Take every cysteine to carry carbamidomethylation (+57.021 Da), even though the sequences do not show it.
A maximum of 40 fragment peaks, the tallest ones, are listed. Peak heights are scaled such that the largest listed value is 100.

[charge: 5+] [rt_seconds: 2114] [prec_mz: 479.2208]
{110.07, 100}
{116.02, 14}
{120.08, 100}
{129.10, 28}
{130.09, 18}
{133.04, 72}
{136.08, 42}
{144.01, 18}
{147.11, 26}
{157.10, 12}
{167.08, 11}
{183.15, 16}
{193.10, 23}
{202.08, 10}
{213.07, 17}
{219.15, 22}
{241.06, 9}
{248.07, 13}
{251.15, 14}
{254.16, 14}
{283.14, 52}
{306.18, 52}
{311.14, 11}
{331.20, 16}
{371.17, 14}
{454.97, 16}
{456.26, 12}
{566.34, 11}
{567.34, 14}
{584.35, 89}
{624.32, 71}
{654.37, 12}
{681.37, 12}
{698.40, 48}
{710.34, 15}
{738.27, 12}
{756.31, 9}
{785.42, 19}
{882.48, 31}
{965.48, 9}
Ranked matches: {"CPLHSCVSCHASNPSNPRPSK": "fairly high"}
Molecular formula: C96H154N34O32S3
Monoisotopic mass: 2391.0631 Da
Precursor mass error: +1.9 ppm
Matched intensity: 50%
Backbone bonds with an ion: 7 of 20
Protein match: Histone-lysine N-methyltransferase NSD2 (NSD2, O96028)
Neutral mass: 2391.068 Da
Order not fixed by the main ion series: C1-L3, H4-N13, P17-R18, P19-S20
Ion assignments:
110.07: imm. H
129.10: y1-H2O
130.09: y1-NH3
133.04: a1
147.11: y1
157.10: y3-H2O++
202.08: SN internal
248.07: SC internal
251.15: LH internal
254.16: PR internal
331.20: y3
371.17: b3
566.34: y5-H2O
584.35: y5
681.37: y6-NH3
698.40: y6
785.42: y7
882.48: y8

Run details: Organism(s): Homo sapiens. Experimental condition: strain: HEK293T; material: cells; method: Q Exactive, data-dependent MS/MS. Proteins were digested with trypsin. The experiment used HCD for fragmentation.